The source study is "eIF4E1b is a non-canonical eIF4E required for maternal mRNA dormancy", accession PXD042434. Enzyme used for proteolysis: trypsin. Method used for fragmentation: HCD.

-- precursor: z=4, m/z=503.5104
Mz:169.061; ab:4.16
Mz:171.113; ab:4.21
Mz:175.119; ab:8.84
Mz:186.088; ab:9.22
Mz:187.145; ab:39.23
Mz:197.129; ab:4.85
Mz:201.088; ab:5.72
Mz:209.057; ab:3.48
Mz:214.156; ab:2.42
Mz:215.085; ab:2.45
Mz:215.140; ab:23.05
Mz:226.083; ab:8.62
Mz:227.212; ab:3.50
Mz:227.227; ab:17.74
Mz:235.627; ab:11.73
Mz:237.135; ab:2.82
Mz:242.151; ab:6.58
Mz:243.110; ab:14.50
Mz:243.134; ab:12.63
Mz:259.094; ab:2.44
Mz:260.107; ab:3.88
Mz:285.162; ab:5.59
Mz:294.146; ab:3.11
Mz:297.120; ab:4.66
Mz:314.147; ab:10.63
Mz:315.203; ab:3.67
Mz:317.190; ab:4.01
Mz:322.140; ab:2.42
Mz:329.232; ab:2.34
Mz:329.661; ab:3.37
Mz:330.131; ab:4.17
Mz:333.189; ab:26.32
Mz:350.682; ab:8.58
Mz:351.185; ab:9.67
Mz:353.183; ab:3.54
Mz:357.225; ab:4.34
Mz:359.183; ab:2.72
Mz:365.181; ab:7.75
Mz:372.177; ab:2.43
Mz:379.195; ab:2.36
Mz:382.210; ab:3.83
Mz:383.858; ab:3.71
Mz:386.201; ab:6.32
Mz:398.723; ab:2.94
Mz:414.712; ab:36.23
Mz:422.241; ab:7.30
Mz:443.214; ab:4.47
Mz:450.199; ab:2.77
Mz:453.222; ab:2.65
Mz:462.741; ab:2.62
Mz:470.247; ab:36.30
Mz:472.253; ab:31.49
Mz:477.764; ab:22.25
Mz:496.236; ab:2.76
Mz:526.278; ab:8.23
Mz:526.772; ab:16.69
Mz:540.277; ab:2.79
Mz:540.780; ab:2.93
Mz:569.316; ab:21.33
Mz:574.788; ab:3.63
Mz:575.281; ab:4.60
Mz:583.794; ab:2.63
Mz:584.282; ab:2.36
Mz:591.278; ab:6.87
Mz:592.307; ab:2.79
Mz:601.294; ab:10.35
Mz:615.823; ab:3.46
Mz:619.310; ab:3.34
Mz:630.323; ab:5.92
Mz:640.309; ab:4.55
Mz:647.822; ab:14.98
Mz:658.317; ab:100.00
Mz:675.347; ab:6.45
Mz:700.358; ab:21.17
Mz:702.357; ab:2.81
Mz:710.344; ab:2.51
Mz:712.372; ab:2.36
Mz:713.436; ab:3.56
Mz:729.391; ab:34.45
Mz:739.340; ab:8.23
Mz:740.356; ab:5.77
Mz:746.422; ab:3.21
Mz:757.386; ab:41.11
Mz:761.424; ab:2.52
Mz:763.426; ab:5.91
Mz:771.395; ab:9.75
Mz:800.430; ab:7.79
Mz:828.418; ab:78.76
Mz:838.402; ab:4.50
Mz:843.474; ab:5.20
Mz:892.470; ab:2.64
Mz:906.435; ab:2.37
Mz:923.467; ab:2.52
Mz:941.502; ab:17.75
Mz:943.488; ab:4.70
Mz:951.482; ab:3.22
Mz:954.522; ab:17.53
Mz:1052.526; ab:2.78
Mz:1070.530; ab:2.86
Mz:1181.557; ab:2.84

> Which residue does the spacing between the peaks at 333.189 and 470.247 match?
Difference 137.058, in line with histidine (H) (residue mass 137.059).

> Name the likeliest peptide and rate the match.
RSLDEGVANQLGAMVHGTR - high, 99%

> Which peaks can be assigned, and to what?
int. VA = 171.113, y1 = 175.119, int. AN = 186.088, int. QL-CO = 214.156, y4²⁺ = 235.627, int. VH = 237.135, int. QL = 242.151, int. NQ = 243.110, int. GAM = 260.107, y5²⁺ = 285.162, int. ANQ = 314.147, a3 = 329.232, b6²⁺ = 329.661, y3 = 333.189, y6²⁺ = 350.682, b3 = 357.225, b7²⁺ = 379.195, y7²⁺ = 386.201, b8²⁺ = 414.712, y4-NH3 = 453.222, y9-NH3²⁺ = 462.741, y4 = 470.247, b4 = 472.253, y10-H2O²⁺ = 526.278, y10-NH3²⁺ = 526.772, y5 = 569.316, b11-NH3²⁺ = 583.794, b11²⁺ = 592.307, b5 = 601.294, y12-NH3²⁺ = 619.310, a6 = 630.323, b6-H2O = 640.309, b13-NH3²⁺ = 647.822, b6 = 658.317, y6 = 700.358, a7 = 729.391, b7-NH3 = 740.356, b7 = 757.386, y7 = 771.395, a8 = 800.430, b8 = 828.418, y9 = 941.502, b10 = 1070.530

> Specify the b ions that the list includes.
b3, b4, b5, b6, b7, b8, b10 and b11.

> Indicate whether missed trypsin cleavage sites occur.
The missed-cleavage count is 1, with no cut after R1.

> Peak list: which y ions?
y1, y3, y4, y5, y6, y7 and y9.

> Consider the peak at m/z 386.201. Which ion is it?
m/z 386.201 represents y7²⁺, namely the last 7 residues (AMVHGTR), charge 2+.